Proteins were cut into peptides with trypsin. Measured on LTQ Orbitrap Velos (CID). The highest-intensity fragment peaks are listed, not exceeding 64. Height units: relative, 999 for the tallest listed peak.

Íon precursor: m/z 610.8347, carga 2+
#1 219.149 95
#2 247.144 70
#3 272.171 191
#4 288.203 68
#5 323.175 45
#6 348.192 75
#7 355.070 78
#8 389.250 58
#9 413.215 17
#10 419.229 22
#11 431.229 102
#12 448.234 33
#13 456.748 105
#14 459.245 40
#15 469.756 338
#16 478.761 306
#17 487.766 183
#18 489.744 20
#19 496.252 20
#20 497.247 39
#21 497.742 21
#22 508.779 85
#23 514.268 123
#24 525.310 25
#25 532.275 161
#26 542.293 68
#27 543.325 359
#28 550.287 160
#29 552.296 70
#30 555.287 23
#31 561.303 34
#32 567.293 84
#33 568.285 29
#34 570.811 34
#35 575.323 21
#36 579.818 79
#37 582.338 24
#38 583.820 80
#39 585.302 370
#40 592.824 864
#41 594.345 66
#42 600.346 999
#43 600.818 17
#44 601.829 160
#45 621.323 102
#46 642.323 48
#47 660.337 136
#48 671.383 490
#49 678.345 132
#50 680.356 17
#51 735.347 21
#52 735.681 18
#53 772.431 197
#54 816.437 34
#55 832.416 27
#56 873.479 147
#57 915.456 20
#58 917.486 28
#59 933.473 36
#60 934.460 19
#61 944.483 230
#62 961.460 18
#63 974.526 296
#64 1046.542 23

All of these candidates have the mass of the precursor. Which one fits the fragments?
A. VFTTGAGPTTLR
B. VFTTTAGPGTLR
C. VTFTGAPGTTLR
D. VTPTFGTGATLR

VFTTTAGPGTLR, labeled B. Matching b and y ions: 12 for A, 18 for B, 9 for C and 6 for D.

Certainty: very high, 99%
Ion assignments: 288.203: y2 | 389.250: y3 | 543.325: y5 | 600.346: y6 | 671.383: y7 | 772.431: y8 | 873.479: y9 | 974.526: y10 | 487.766: y10++ | 561.303: y11++ | 247.144: b2 | 348.192: b3 | 550.287: b5 | 621.323: b6 | 678.345: b7 | 832.416: b9 | 933.473: b10 | 1046.542: b11 | 525.310: y5-H2O | 582.338: y6-H2O | 478.761: y10-H2O++ | 552.296: y11-H2O++ | 431.229: b4-H2O | 532.275: b5-H2O | 660.337: b7-H2O | 915.456: b10-H2O | 219.149: a2 | 601.829: p-H2O++